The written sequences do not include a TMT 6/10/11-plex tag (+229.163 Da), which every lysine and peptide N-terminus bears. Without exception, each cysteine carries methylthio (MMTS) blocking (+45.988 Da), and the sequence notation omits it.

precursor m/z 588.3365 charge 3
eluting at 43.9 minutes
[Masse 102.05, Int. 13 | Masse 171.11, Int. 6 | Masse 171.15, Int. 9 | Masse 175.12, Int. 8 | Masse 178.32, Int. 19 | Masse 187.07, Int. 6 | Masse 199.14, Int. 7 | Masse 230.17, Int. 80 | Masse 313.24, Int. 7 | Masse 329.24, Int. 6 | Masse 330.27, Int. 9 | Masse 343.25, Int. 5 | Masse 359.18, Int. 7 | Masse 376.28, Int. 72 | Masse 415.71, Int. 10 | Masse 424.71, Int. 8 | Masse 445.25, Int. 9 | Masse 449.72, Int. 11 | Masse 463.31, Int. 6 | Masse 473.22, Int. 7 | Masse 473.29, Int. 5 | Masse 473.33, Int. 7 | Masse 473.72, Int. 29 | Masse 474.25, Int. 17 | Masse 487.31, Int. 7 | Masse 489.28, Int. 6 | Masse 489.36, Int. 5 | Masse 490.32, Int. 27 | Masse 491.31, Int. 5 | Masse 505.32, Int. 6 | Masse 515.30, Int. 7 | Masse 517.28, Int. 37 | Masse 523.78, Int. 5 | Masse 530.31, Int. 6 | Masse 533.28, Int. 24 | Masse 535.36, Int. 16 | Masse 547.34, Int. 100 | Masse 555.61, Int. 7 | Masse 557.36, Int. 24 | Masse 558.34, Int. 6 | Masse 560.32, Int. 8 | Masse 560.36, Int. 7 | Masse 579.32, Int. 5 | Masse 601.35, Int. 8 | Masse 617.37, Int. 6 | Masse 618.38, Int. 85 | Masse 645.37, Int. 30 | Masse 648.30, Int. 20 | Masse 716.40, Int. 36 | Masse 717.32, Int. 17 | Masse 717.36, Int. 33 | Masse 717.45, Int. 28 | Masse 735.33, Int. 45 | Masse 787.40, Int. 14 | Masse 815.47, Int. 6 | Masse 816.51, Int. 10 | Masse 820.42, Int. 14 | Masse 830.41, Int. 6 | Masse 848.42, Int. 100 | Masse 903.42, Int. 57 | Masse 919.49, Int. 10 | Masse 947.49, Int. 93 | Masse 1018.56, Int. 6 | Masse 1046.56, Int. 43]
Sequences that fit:
  TSDN[+0.9840]SIVVVAGNK [very strong]
PTMs: deamidation on N4
Formula: C70[13C]8H133N17[15N]2O26
Calculated mass: 1761.9878 Da
Precursor error: -0.1 ppm
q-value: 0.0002
Order taken from the database: T1-D3
What each peak is: 547.34 is y3; 848.42 is b6; 947.49 is b7; 618.38 is y4; 230.17 is whole tag; 376.28 is y1; 735.33 is b5; 1046.56 is b8; 717.45 is y5; 490.32 is y2; 533.28 is b3; 648.30 is b4; 717.32 is b5-H2O; 820.42 is a6; 919.49 is a7; 816.51 is y6; 171.15 is internal VV-CO; 601.35 is y4-NH3; 199.14 is internal VV; 530.31 is y3-NH3; 171.11 is internal VA; 830.41 is b6-H2O; 1018.56 is a8; 473.29 is y2-NH3

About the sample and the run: Sample organism: Mus musculus. The digest was prepared with trypsin. MS/MS acquired on Orbitrap Fusion Lumos.